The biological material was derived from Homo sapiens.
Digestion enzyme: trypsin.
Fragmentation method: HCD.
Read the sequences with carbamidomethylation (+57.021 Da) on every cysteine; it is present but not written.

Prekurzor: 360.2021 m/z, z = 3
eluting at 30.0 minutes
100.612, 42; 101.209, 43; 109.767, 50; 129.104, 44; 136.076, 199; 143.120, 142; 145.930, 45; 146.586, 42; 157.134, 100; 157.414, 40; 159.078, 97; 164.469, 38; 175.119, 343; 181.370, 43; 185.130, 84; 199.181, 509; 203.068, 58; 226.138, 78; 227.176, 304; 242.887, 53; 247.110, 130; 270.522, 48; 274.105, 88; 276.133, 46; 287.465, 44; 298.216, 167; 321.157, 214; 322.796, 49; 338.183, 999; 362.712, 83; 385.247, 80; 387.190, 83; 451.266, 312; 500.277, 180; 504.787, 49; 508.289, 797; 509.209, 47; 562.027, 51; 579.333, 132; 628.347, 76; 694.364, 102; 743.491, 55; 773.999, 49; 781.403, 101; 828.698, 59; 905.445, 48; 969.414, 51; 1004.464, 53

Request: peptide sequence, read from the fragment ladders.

Precursor neutral mass is 1077.584 Da (m/z 360.2021, charge state 3+).

Beginning at water plus a proton (19.018), read the y ions from the C-terminus:
y1 175.119: +156.101 = R
y2 338.183: +163.064 = Y
y3 451.266: +113.083 = L/I
y4 508.289: +57.023 = G
y5 579.333: +71.044 = A
y6 694.364: +115.031 = D
y7 781.403: +87.039 = S
Going from the last y ion to the whole peptide (MH+): 297.19 = residues not identified by this step

b series, N-terminal residue first, counted from a proton (1.007):
b2 227.176: +226.169 = a gap consistent with L/I + L/I
b3 298.216: +71.040 = A
b4 385.247: +87.031 = S
b5 500.277: +115.030 = D
b? 628.347: +128.070 = a gap that fits Q, or A + G (order open)
Interval from the last b ion to the full peptide (MH+ less H2O): 432.23 = residues not identified by this step

So far the sequence reads (226.169 Da)ASDAGLYR, with masses in place of the unread parts. Each L may be isoleucine.

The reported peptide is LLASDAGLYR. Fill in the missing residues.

LL weighs 226.168, for the gap of 226.169.
Peptide mass: 1077.582 Da (calculated).

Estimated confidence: 99%
Fragment assignments: imm Y at 136.076, internal-LA-CO at 157.134, internal-AS at 159.078, y_1 at 175.119, internal-LA at 185.130, a_2 at 199.181, internal-SD at 203.068, y_3++ at 226.138, b_2 at 227.176, internal-ASD at 274.105, b_3 at 298.216, y_2-NH3 at 321.157, y_2 at 338.183, b_4 at 385.247, internal-LASD at 387.190, y_3 at 451.266, b_5 at 500.277, y_4 at 508.289, y_5 at 579.333, b_7 at 628.347, y_6 at 694.364, y_7 at 781.403